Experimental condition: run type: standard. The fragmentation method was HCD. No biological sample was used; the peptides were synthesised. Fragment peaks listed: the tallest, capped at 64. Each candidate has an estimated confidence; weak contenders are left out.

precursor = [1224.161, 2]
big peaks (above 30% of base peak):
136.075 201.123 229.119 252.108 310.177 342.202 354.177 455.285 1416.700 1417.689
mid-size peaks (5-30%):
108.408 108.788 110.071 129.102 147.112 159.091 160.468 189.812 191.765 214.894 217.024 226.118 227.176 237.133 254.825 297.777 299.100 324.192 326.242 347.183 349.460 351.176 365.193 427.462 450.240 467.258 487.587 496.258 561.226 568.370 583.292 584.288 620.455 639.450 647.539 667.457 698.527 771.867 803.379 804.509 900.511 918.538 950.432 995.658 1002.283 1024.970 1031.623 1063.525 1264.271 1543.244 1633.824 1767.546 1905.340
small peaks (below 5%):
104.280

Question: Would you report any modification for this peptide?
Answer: Nope.

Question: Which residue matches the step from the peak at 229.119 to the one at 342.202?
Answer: The step is 113.083; leucine or isoleucine (L/I) has residue mass 113.084 and matches it.

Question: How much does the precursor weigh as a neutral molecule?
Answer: In daltons, 2446.307, from (m/z − 1.00728) × 2.

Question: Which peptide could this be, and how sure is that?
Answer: EVLLLVHNLPQQLFGYSWYK
Est. probability: 98%

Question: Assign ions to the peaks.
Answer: 342.202 = b3+; 455.285 = b4+; 229.119 = b2+; 310.177 = y2+; 201.123 = a2+; 354.177 = int(PQQ); 252.108 = int(HN); 1416.700 = y11+; 136.075 = immonium Y; 918.538 = b8+; 159.091 = immonium W; 1031.623 = b9+; 110.071 = immonium H; 324.192 = b3-H2O+; 568.370 = b5+; 803.379 = y6+; 950.432 = y7+; 583.292 = y4+; 129.102 = y1-H2O+; 147.112 = y1+; 226.118 = int(PQ); 351.176 = int(VHN); 237.133 = int(VH); 365.193 = int(HNL); 496.258 = y3+; 227.176 = int(LL); 804.509 = b7+; 1063.525 = y8+; 326.242 = int(VLL)

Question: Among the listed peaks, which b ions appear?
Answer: b2, b3, b4, b5, b7, b8 and b9.